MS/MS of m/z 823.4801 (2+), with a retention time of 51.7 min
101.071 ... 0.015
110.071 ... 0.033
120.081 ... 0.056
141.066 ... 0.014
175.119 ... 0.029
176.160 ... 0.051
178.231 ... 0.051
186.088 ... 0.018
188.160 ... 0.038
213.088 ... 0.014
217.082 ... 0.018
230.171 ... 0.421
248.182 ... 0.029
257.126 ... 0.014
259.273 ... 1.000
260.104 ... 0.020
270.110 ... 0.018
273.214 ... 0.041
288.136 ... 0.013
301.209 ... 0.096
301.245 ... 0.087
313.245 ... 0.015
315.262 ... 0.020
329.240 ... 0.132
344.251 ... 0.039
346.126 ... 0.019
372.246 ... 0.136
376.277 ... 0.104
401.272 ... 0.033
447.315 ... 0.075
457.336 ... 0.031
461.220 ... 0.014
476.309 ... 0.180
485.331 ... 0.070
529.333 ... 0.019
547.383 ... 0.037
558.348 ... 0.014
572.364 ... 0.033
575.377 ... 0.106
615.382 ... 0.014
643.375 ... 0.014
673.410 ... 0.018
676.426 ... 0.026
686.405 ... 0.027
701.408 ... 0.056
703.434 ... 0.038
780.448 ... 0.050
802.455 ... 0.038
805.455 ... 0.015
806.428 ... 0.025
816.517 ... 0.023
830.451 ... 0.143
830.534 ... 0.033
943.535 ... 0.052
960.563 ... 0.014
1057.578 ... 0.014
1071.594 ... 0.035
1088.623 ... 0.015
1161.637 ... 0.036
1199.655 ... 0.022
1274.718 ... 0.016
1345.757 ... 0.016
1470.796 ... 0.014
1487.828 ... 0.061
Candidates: {"(tmt)-AAISEEIQQAK(tmt)": 0.99}
Molecular formula: C66[13C]8H126N16[15N]2O23
Mass error: +0.3 ppm
Share of listed intensity explained: 44%
Bond coverage: 10 of 10
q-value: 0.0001
Species: Bacillus subtilis
Order not shown by the fragments: none
Ions assigned: 376.28: y(1), 447.32: y(2), 575.38: y(3), 703.43: y(4), 816.52: y(5), 1161.64: y(8), 1274.72: y(9), 1345.76: y(10), 301.21: b(1), 372.25: b(2), 485.33: b(3), 572.36: b(4), 701.41: b(5), 830.45: b(6), 943.54: b(7), 1071.59: b(8), 1199.66: b(9), 558.35: y(3)-NH3, 686.41: y(4)-NH3, 1057.58: y(7)-NH3, 273.21: a(1), 344.25: a(2), 457.34: a(3), 673.41: a(5), 802.46: a(6), 346.13: internal SEE, 101.07: imm(Q), 230.17: cleaved tag

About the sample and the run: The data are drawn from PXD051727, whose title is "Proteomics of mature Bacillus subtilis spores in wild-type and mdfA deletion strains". The sample was prepared from Bacillus subtilis PY79. Experimental condition: strain: PY79; material: mature spores; extract: high pH reversed-phase peptide fraction; fraction: 3. Digestion was done with trypsin. Spectra from Orbitrap Fusion.